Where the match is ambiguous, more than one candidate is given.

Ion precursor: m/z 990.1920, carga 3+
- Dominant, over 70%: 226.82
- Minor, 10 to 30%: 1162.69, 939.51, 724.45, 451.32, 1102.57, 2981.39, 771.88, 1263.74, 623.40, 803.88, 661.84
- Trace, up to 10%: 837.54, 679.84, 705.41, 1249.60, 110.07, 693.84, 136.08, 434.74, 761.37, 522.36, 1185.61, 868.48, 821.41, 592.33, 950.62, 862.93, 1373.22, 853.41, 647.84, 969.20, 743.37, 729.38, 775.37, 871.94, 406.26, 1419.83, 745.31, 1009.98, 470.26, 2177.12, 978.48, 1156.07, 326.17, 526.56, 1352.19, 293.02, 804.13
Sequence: (tmtpro)-TGELYAYM(ox)HYGVTPDLLTTAK(tmtpro)
Match confidence: 99%
Next best: none
Theoretical neutral mass: 2967.5549 Da | Share of listed intensity explained: 50% | Backbone bonds with an ion: 18 of 20 | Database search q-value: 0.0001 | Order not shown by the fragments: G2-E3, P14-D15
Fragment matches: {"1162.69": "y8", "939.51": "b6", "724.45": "y4", "451.32": "y1", "1102.57": "b7", "1263.74": "y9", "623.40": "y3", "803.88": "b11^2+", "837.54": "y5", "705.41": "b4", "1249.60": "b8", "110.07": "imm(H)", "693.84": "b9^2+", "136.08": "imm(Y)", "522.36": "y2", "1185.61": "b8-CH4SO", "868.48": "b5", "592.33": "b3", "950.62": "y6", "853.41": "b12^2+", "775.37": "b10^2+", "406.26": "b1", "1419.83": "y11", "1009.98": "b15^2+", "326.17": "int PDL"}

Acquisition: Proteolytic enzyme: trypsin. Tandem mass spectra were obtained on Orbitrap Fusion Lumos.